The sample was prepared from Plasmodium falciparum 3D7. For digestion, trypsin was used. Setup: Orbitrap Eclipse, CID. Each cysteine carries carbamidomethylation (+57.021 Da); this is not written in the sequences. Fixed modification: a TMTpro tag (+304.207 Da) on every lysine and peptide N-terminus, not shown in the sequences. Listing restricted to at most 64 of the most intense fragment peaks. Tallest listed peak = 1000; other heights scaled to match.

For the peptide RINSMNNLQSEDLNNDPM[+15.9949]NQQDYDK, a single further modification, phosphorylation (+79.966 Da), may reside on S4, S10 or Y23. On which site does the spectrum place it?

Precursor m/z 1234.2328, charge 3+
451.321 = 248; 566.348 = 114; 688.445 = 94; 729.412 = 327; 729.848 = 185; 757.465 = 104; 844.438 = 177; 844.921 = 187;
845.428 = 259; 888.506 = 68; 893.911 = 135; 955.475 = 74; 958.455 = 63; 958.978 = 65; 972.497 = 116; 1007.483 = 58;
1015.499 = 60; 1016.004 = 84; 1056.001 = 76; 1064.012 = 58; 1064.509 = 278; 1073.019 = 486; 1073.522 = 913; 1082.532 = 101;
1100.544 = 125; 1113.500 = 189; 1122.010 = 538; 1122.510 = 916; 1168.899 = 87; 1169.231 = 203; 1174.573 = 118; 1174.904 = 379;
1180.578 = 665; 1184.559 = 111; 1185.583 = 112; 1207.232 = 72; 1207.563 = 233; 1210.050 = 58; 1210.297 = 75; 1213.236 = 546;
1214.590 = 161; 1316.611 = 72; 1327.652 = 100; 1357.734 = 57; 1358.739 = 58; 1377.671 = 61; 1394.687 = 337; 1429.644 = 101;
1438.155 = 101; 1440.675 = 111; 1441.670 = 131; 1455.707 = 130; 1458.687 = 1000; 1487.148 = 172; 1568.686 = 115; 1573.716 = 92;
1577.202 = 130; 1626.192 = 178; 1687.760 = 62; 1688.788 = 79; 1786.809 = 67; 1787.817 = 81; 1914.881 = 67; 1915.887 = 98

For b8 at 1327.652 and b9 at 1455.707, S4 gives a match and placement on S10 gives none. The fragment evidence, y3 at 729.412, b16^2 at 1122.010 and y9 at 1458.687, agrees with S4 but not with Y23. The modified site is S4, giving RINS[+79.9663]MNNLQSEDLNNDPM[+15.9949]NQQDYDK.

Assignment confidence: 0.95
Close rivals: RINSMNNLQS[+79.9663]EDLNNDPM[+15.9949]NQQDYDK 0.05
Marked peaks (top candidate): [(451.32, "y1"), (566.35, "y2"), (688.45, "b3"), (729.41, "y3"), (729.85, "y9^2"), (757.47, "b4-98"), (844.44, "y4"), (844.92, "b12-98^2"), (845.43, "b12-98^2 isotope"), (888.51, "b5-98"), (893.91, "b12^2"), (955.48, "y5-17"), (972.50, "y5"), (1007.48, "b14^2"), (1015.50, "b15-98^2"), (1016.00, "b15-98^2 isotope"), (1073.02, "b16-98^2"), (1073.52, "b16-98^2 isotope"), (1113.50, "b16-17^2"), (1122.01, "b16^2"), (1122.51, "b16^2 isotope"), (1327.65, "b8"), (1357.73, "b9-98"), (1358.74, "b9-98 isotope"), (1394.69, "y9-64"), (1440.68, "y9-18"), (1441.67, "y9-17"), (1455.71, "b9"), (1458.69, "y9"), (1573.72, "y10"), (1687.76, "y11"), (1786.81, "b12"), (1787.82, "b12 isotope"), (1914.88, "y13"), (1915.89, "y13 isotope")]